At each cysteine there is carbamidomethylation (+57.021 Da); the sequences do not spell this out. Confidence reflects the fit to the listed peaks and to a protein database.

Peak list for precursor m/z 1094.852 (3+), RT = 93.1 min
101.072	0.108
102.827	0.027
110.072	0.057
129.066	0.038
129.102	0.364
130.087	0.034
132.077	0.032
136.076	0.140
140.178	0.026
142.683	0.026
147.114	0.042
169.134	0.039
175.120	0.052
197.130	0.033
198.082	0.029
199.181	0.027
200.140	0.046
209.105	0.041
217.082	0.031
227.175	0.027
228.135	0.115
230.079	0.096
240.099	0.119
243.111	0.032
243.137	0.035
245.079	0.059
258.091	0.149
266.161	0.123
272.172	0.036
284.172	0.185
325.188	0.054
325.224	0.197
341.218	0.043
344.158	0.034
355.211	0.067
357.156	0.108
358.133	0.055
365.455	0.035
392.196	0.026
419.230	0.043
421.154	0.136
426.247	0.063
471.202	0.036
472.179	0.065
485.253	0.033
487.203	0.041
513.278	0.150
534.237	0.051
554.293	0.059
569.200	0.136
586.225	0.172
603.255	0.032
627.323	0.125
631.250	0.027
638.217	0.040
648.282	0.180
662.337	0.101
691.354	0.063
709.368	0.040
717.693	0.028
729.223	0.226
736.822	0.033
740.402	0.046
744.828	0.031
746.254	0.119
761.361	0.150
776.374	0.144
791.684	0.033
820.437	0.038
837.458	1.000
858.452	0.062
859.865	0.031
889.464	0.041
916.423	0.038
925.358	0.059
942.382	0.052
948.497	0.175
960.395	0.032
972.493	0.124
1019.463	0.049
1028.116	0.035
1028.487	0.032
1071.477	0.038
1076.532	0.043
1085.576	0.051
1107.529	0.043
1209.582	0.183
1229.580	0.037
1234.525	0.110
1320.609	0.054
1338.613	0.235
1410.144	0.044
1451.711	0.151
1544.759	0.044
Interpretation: NDQNNCPVKPCYLNILEDEQPLNSAAHK with an M+1 precursor
Estimated probability: 85%
Elemental formula: C138H217N41O48S2
Cleavages seen: 17 of 27
Taxon: Homo sapiens
Stretches of unproven order: N1-D2, P7-V8, K9-I15, D18-Q20
Identified fragments: 147.114 is y1 | 284.172 is y2 | 355.211 is y3 | 426.247 is y4 | 513.278 is y5 | 627.323 is y6 | 740.402 is y7 | 837.458 is y8 | 419.230 is y8++ | 1209.582 is y11 | 1338.613 is y12 | 1451.711 is y13 | 230.079 is b2 | 358.133 is b3 | 472.179 is b4 | 586.225 is b5 | 746.254 is b6 | 942.382 is b8 | 129.102 is y1-H2O | 130.087 is y1-NH3 | 266.161 is y2-H2O | 820.437 is y8-NH3 | 948.497 is y9-NH3 | 1076.532 is y10-H2O | 1320.609 is y12-H2O | 569.200 is b5-NH3 | 729.223 is b6-NH3 | 925.358 is b8-NH3 | 1028.487 is b17-NH3++ | 169.134 is int. PV-CO | 197.130 is int. PV | 199.181 is int. IL-CO | 200.140 is int. LN-CO | 209.105 is int. AH | 217.082 is int. ED-CO | 227.175 is int. IL | 228.135 is int. LN | 243.111 is int. QN | 245.079 is int. ED | 258.091 is int. CP | 325.188 is int. PLN | 325.224 is int. PVK | 341.218 is int. LNI | 344.158 is int. NSAA | 421.154 is int. PCY | 471.202 is int. NCPV | 485.253 is int. CPVK | 487.203 is int. LEDE | 534.237 is int. PCYL | 554.293 is int. PLNSAA | 648.282 is int. PCYLN | 761.361 is int. PCYLNI | 101.072 is Q immonium | 110.072 is H immonium | 136.076 is Y immonium

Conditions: This sample is of Homo sapiens origin. Sample details: material: purified centrosomes; extract: centrosome fraction; method: nanoLC-MS/MS, Q Exactive. Digestion enzyme: trypsin. MS2 fragmentation method: HCD.